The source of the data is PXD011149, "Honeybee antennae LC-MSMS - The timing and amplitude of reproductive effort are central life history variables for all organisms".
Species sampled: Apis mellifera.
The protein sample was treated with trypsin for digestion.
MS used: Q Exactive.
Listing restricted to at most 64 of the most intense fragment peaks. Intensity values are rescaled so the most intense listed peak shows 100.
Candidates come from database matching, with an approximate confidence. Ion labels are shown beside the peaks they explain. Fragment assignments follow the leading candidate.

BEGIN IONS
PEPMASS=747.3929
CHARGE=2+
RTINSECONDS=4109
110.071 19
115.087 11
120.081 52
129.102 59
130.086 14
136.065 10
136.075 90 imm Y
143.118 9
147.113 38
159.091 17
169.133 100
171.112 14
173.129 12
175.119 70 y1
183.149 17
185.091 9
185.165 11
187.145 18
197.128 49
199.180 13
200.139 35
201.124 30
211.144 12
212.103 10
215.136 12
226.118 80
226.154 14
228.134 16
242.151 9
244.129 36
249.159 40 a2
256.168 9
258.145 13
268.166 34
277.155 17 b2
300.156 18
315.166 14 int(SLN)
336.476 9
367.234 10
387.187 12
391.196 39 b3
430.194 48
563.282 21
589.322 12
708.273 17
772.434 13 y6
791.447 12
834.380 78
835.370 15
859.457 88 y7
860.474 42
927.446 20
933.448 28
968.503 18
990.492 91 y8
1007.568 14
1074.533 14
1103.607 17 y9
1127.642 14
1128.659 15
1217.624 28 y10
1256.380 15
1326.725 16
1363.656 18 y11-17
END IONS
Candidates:
- LYNLMSLNELQR (0.99)
Mods: none
Elemental formula: C65H108N18O20S
Calculated mass: 1492.7708 Da
Mass error: +0.3 ppm
Explained intensity: 30%
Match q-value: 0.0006
Source protein: Endothelin-converting enzyme homolog isoform X1 (408500, A0A7M7H0G0)
Residues: 335-346
Order not shown by the fragments: L1-Y2, L7-Q11